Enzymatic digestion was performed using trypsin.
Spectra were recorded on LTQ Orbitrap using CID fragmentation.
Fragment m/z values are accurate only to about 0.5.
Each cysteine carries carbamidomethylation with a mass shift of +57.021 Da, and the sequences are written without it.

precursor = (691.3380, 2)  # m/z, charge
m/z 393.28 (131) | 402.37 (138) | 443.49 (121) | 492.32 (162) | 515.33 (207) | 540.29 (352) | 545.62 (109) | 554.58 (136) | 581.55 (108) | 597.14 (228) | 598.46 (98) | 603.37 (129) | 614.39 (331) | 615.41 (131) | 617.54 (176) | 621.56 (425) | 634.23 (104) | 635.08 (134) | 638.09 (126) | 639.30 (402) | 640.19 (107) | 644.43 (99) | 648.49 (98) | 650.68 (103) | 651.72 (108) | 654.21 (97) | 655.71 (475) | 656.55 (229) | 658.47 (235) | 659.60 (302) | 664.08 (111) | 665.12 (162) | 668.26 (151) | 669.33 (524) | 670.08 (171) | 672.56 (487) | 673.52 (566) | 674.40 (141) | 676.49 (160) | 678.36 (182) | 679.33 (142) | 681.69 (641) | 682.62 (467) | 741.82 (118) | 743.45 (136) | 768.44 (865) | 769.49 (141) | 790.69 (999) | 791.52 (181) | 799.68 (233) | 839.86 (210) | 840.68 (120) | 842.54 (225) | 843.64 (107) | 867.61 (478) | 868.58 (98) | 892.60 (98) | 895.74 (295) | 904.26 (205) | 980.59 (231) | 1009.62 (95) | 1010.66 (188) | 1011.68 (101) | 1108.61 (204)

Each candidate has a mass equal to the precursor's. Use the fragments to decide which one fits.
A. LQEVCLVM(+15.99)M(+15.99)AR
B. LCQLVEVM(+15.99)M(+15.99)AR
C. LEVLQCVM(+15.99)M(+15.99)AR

Pick B, LCQLVEVM(+15.99)M(+15.99)AR. In terms of matched b and y ions, the counts are 7 for A, 14 for B and 7 for C.

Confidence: high
Marked peaks:
  393.28 y3
  402.37 b3
  515.33 b4
  540.29 y4
  614.39 b5
  615.41 b5 isotope
  635.08 y10++
  639.30 y5
  640.19 y5 isotope
  743.45 b6
  768.44 y6
  769.49 y6 isotope
  842.54 b7
  843.64 b7 isotope
  867.61 y7
  868.58 y7 isotope
  980.59 y8
  1108.61 y9